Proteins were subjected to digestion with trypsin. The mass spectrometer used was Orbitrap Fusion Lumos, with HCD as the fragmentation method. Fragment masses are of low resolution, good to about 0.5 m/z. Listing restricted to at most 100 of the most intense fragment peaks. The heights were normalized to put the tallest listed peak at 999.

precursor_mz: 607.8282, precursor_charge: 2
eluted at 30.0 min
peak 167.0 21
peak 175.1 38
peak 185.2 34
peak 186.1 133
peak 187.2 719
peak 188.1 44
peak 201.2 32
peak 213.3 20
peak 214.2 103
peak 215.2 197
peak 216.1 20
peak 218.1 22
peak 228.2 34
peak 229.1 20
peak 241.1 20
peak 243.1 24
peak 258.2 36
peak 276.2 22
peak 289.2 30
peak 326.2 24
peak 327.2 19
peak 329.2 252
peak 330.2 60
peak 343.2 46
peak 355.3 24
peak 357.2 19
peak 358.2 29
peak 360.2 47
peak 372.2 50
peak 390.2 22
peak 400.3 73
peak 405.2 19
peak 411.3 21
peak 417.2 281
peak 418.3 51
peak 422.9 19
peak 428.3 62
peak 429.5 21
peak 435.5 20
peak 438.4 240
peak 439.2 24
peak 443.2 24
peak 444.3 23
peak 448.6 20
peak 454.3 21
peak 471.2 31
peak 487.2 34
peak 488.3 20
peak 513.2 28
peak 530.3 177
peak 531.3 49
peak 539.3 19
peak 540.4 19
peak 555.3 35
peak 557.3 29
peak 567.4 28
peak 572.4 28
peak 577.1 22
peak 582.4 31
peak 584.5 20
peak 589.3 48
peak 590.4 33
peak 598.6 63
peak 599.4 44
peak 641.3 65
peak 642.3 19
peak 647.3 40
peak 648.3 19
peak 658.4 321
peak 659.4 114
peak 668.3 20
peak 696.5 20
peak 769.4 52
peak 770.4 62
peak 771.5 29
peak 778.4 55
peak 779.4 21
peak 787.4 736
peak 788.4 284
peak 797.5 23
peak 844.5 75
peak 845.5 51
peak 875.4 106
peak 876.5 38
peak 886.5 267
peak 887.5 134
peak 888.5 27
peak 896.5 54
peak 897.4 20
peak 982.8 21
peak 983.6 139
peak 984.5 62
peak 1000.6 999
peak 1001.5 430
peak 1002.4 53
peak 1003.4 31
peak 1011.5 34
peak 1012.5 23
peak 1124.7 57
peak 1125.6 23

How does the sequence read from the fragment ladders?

Precursor m/z 607.8282 at 2+ works out to 1213.642 Da neutral mass.

With water plus a proton (19.018) as the starting point, the y ladder from the C-terminus reads:
y1 175.1: +156.1 = R
y2 289.2: +114.1 = N
y3 360.2: +71.0 = A
y4 417.2: +57.0 = G
y5 530.3: +113.1 = L/I
y6 658.4: +128.1 = K/Q
y7 787.4: +129.0 = E
y8 886.5: +99.1 = V
y9 1000.6: +114.1 = N
Mass difference, last y ion to MH+: 214.0 = a mass that would fit D + V, or L/I + T

b ladder, read from the N-terminal end, beginning with a proton (1.007):
b2 215.2: +214.2 = a mass that would fit D + V, or L/I + T
b3 329.2: +114.0 = N
b4 428.3: +99.1 = V

Putting the steps together: [gap 214.2]NVE(K/Q)LGANR. This is not a full sequence. Leu and Ile weigh the same, so both are written L.

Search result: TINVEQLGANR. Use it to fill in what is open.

TI weighs 214.132, for the gap of 214.2.
Its calculated mass is 1213.641 Da, and the precursor gives 1213.642.

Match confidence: near certain
Interpreted peaks:
- y9, 1000.6
- y7, 787.4
- a2, 187.2
- y9 13C, 1001.5
- y6, 658.4
- y7 13C, 788.4
- y4, 417.2
- y8, 886.5
- b3, 329.2
- b2, 215.2
- y5, 530.3
- y9-NH3, 983.6
- y8 13C, 887.5
- y6 13C, 659.4
- y9-NH3 13C, 984.5
- b4, 428.3
- y7-H2O, 769.4
- y4 13C, 418.3
- y5 13C, 531.3
- y3, 360.2
- y3-NH3, 343.2
- y1, 175.1
- y2, 289.2
- b4-NH3, 411.3
- b6-NH3, 668.3
- b5-H2O, 539.3